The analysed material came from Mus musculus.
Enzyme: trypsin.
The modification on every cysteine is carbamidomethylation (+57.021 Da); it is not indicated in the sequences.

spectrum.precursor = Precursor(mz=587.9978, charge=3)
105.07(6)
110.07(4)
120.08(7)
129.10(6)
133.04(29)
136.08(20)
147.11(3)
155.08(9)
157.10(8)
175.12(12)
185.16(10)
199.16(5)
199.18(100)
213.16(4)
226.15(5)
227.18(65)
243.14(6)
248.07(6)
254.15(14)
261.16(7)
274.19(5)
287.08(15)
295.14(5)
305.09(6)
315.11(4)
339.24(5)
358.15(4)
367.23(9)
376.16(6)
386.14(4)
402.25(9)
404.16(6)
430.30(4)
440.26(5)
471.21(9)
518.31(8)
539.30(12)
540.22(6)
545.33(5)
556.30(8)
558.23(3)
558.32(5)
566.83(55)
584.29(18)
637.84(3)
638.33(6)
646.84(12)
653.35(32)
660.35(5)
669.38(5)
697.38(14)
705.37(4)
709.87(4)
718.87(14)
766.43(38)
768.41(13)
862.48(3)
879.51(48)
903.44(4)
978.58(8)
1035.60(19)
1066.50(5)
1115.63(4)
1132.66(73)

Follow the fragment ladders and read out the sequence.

In neutral form, the 3+ precursor at m/z 587.9978 has a mass of 1760.972 Da.

y ions in order from the C-terminus, measured from water plus a proton (19.018):
y1 175.12: +156.10 = R
y2 274.19: +99.07 = V
y3 402.25: +128.06 = Q
y4 539.30: +137.05 = H
y5 653.35: +114.05 = N
y6 766.43: +113.08 = L/I
y7 879.51: +113.08 = L/I
y8 978.58: +99.07 = V
y9 1035.60: +57.02 = G
y10 1132.66: +97.06 = P
What is left from the last y ion to MH+: 629.32 = a gap that this step does not resolve

What the steps support is <629.32>PGVLLNHQVR; they leave the rest open. L stands for leucine or isoleucine, which have the same mass.

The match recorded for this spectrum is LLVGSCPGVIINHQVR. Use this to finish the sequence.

- LLVGSC[+57.0215]: calculated 629.321, observed 629.32
Calculated mass 1760.972 Da; observed 1760.972 Da.

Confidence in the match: firm, 99%
Interpreted peaks:
110.07,imm H
129.10,int VG-CO
133.04,imm C(cam)
155.08,int PG
157.10,int VG
175.12,y1
185.16,int LV-CO
199.18,a2
213.16,int LV
227.18,b2
248.07,int SC
254.15,int PGV
274.19,y2
287.08,int GSC-H2O
305.09,int GSC
315.11,int CPG
367.23,int PGVI
402.25,y3
404.16,int VGSC
440.26,y7 2+
518.31,y9 2+
539.30,y4
558.32,y10-NH3 2+
566.83,y10 2+
638.33,y11-NH3 2+
646.84,y11 2+
653.35,y5
709.87,y13-H2O 2+
718.87,y13 2+
766.43,y6
768.41,y14 2+
862.48,y7-NH3
879.51,y7
978.58,y8
1035.60,y9
1115.63,y10-NH3
1132.66,y10